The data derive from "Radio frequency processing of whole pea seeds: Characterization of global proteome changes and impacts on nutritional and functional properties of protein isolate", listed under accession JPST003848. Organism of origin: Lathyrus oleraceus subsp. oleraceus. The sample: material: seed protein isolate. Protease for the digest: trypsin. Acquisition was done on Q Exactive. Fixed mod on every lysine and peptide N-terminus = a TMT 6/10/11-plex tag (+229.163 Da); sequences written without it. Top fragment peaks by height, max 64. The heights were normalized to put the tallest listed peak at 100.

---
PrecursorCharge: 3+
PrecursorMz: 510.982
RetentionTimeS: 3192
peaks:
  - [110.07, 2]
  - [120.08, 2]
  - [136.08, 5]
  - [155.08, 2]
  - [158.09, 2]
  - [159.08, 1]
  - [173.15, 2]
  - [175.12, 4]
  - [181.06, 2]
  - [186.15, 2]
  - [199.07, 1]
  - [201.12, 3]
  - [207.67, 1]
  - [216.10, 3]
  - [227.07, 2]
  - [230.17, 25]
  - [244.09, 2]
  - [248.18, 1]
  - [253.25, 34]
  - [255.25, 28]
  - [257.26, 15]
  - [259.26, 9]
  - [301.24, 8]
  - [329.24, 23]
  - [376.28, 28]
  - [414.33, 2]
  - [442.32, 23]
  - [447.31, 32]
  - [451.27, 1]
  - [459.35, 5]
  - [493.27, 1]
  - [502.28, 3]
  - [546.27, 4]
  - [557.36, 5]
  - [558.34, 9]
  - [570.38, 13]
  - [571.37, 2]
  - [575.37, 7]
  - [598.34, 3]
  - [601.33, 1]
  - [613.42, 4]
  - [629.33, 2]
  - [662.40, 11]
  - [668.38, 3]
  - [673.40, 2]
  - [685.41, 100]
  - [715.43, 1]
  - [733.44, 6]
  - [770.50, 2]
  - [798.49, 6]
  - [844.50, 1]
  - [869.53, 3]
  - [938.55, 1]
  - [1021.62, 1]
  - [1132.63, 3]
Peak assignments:
159.08 → int(AS)
216.10 → int(SQ)
230.17 → cleaved tag
244.09 → int(QD)
301.24 → a1
329.24 → b1
376.28 → y1
414.33 → a2
442.32 → b2
447.31 → y2
557.36 → y3-H2O
558.34 → y3-NH3
570.38 → b3
575.37 → y3
662.40 → y4
668.38 → b4-NH3
685.41 → b4
715.43 → y5-H2O
733.44 → y5
770.50 → a5
798.49 → b5
869.53 → b6
938.55 → b7-H2O
Peptide matches:
1. VIQDIASQAK [99%]
Mods: only the fixed ones
Formula: C62[13C]8H121N15[15N]2O20
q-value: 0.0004
Protein match: ATP synthase subunit O, mitochondrial (KIW84_055786, A0A9D5AKD5)
Observed mass: 1529.924 Da
Order taken from the database: none